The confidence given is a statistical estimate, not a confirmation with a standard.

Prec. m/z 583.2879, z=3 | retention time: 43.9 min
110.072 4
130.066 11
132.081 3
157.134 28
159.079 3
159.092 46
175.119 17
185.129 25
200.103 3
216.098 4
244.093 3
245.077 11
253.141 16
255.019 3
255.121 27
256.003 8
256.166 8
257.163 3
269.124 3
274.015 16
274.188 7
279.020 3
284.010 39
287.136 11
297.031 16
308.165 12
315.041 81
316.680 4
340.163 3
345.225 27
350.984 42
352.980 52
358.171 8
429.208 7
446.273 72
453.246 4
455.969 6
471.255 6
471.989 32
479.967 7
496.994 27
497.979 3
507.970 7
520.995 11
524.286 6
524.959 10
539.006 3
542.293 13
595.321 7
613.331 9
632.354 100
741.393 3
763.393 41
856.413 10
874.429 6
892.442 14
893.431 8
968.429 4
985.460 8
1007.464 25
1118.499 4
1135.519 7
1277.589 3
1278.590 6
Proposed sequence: ALASQAAQDEMWTAVR (99%)
Mods: none
Theoretical neutral mass: 1746.8359 Da
Precursor mass error: +3.4 ppm
Protein: Single-pass membrane and coiled-coil domain-containing protein 1 (SMCO1, Q147U7)
Protein positions: 49-64
Taxon: Homo sapiens
Ion assignments: 157.134 a_2 | 159.079 int. AS | 159.092 W immonium | 175.119 y_1 | 185.129 b_2 | 200.103 int. QA | 216.098 int. SQ | 244.093 int. QD | 245.077 int. DE | 256.166 b_3 | 257.163 y_2-NH3 | 269.124 int. ASQ-H2O | 274.188 y_2 | 287.136 int. ASQ | 308.165 y_5-NH3++ | 316.680 y_5++ | 345.225 y_3 | 358.171 int. ASQA | 446.273 y_4 | 453.246 b_5-H2O | 471.255 b_5 | 524.286 b_6-H2O | 542.293 b_6 | 595.321 b_7-H2O | 613.331 b_7 | 632.354 y_5 | 741.393 b_8 | 763.393 y_6 | 856.413 b_9 | 874.429 y_7-H2O | 892.442 y_7 | 968.429 b_10-NH3 | 985.460 b_10 | 1007.464 y_8 | 1118.499 y_9-NH3 | 1135.519 y_9 | 1277.589 y_11

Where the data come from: This sample is of Homo sapiens origin. Protein digestion was performed with trypsin. Precursor fragmentation: HCD.